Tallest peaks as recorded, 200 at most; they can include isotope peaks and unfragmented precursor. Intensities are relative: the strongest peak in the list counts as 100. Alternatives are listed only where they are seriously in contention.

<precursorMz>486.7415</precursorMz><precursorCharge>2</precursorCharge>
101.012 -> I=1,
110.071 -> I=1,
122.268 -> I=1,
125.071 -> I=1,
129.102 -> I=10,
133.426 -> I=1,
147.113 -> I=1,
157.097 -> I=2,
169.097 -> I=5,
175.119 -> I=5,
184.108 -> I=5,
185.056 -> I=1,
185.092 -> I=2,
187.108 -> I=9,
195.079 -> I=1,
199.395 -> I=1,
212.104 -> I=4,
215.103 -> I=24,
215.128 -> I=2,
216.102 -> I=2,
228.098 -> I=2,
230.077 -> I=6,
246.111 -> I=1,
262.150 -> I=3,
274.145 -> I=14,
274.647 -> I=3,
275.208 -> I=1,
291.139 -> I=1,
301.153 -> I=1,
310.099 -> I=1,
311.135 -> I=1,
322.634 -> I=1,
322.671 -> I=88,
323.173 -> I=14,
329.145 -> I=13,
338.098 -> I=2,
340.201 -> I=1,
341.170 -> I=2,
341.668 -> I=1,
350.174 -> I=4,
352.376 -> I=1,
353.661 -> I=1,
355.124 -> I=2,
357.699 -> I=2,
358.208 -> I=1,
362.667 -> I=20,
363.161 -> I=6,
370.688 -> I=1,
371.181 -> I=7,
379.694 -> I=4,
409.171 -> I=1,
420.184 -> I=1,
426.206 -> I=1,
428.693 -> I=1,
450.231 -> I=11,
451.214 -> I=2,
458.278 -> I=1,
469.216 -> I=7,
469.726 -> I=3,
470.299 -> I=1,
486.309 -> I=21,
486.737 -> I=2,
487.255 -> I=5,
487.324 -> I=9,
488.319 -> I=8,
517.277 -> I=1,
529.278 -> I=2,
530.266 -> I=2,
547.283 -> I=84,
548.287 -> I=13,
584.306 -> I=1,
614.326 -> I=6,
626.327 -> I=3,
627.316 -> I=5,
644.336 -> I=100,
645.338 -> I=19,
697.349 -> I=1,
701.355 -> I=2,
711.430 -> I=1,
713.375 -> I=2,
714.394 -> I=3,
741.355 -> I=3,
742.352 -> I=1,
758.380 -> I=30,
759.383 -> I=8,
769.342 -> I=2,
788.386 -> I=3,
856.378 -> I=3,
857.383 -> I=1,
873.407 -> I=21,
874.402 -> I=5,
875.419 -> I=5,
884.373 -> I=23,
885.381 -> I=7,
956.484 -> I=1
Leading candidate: VDNPPSTSR (very high, 99%)
Elemental formula: C39H65N13O16
Bond coverage: 7 of 8
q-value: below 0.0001
Protein: Glycoside hydrolase family 2 sugar binding (Amuc_0290, B2UMS6)
Location: 310-318
Organism: Akkermansia muciniphila
Fragment matches:
mz,ion
157.10,int PS-CO
175.12,y1
184.11,int NP-CO
185.09,int PS
187.11,a2
212.10,int NP
215.10,b2
230.08,int DN
262.15,y2
274.15,y5^2
274.65,y5^2 M+1
301.15,a3
311.14,b3-H2O
322.67,y6^2
323.17,y6^2 M+1
329.15,b3
370.69,y7-H2O^2
371.18,y7-NH3^2
379.69,y7^2
409.17,b4-NH3
428.69,y8-NH3^2
450.23,y4
529.28,y5-H2O
547.28,y5
548.29,y5 M+1
626.33,y6-H2O
627.32,y6-NH3
644.34,y6
645.34,y6 M+1
741.36,y7-NH3
742.35,y7-NH3 M+1
758.38,y7
759.38,y7 M+1
856.38,y8-NH3
857.38,y8-NH3 M+1
873.41,y8

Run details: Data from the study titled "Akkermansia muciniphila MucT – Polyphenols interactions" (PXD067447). Origin (species): Akkermansia muciniphila ATCC BAA-835. Recorded for this sample: strain: MucT (ATCC BAA-835); material: cells; medium: basal medium; treatment: vehicle control; time: 12 h. Digestion enzyme: trypsin. Peptides were fragmented with HCD and the spectra were recorded on Orbitrap Exploris 480.